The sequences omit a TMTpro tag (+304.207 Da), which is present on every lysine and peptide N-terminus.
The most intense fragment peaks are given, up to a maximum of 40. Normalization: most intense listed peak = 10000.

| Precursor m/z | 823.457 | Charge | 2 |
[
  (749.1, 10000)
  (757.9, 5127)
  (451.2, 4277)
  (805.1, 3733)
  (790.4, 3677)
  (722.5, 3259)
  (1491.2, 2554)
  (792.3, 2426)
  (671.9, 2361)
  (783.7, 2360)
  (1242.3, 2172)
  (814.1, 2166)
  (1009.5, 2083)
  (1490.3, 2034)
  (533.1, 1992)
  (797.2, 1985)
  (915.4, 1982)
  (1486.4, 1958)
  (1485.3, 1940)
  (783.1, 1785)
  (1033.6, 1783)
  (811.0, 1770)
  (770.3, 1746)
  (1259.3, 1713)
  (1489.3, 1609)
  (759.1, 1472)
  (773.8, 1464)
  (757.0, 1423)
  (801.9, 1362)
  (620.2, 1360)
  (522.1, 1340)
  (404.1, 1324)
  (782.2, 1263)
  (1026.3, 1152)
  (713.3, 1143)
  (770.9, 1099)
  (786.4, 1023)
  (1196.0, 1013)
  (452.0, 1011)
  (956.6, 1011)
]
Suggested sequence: VESPDQLADVLR
How sure: probable
Mods: only the fixed ones | Elemental formula: C65[13C]7H121N17[15N]2O24 | Monoisotopic mass: 1644.9007 Da | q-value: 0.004 | Neutral mass: 1644.899 Da | Residues the ladder does not order: P4-D9, V10-R12
Matched peaks: b1 at 404.1, b2 at 533.1, b3 at 620.2, y7-17 at 797.2, y9 at 1026.3, y11 at 1242.3, b9 at 1259.3

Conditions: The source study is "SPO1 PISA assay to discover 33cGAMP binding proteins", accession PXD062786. The sample comes from Bacillus phage SPO1. Recorded for this sample: material: phage-infected cell lysate; extract: soluble protein after heat treatment (PISA); multiplexed conditions: buffer control, 3′3′-cGAMP 200 µM, 3′3′-cGG 200 µM; heat gradient 48–58 °C. Proteolysis: trypsin. How were the spectra acquired? On Orbitrap Eclipse, using CID. Fragment tolerance: 0.5 m/z.